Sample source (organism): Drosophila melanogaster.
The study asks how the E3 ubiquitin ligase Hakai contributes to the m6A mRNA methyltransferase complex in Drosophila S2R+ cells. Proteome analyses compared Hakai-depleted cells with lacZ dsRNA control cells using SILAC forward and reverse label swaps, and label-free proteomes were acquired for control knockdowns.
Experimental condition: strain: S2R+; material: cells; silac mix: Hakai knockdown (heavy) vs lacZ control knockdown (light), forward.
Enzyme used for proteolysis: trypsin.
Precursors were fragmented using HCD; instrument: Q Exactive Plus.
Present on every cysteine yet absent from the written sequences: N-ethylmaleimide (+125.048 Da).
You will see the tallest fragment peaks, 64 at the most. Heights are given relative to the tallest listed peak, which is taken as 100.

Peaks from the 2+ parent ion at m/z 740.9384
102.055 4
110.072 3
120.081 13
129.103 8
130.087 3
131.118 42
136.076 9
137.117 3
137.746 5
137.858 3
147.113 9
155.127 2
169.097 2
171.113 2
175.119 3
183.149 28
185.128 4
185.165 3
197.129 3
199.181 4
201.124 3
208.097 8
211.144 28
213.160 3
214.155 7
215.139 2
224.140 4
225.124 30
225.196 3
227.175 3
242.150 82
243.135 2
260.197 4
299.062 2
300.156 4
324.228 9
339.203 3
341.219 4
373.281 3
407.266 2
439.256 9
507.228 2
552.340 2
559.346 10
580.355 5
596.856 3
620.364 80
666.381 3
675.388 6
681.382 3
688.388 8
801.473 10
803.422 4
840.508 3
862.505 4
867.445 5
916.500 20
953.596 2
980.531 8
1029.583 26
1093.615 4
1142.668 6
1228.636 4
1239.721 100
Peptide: IQPLLDLEGELLK [confident]
Elemental formula: C68H117N15O21; Calculated mass: 1479.8548 Da; Share of listed intensity explained: 75%; Bonds covered: 10 of 12; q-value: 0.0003; Protein's organism: Drosophila melanogaster
Ion assignments: [(1239.721, "y11"), (242.150, "b2"), (620.364, "y11^2"), (225.124, "b2-17"), (211.144, "internal-PL"), (183.149, "internal-PL-28"), (1029.583, "y9"), (916.500, "y8"), (559.346, "y5"), (801.473, "y7"), (324.228, "internal-PLL"), (147.113, "y1"), (439.256, "internal-PLLD"), (688.388, "y6"), (129.103, "y1-18"), (214.155, "a2"), (675.388, "y12-18^2"), (1142.668, "y10"), (300.156, "internal-LEG"), (224.140, "b2-18"), (199.181, "internal-LL-28"), (260.197, "y2"), (102.055, "imm(E)"), (681.382, "internal-PLLDLE"), (373.281, "y3"), (130.087, "y1-17"), (339.203, "b3"), (227.175, "internal-LL"), (243.135, "internal-LE"), (552.340, "internal-PLLDL"), (215.139, "internal-LE-28")]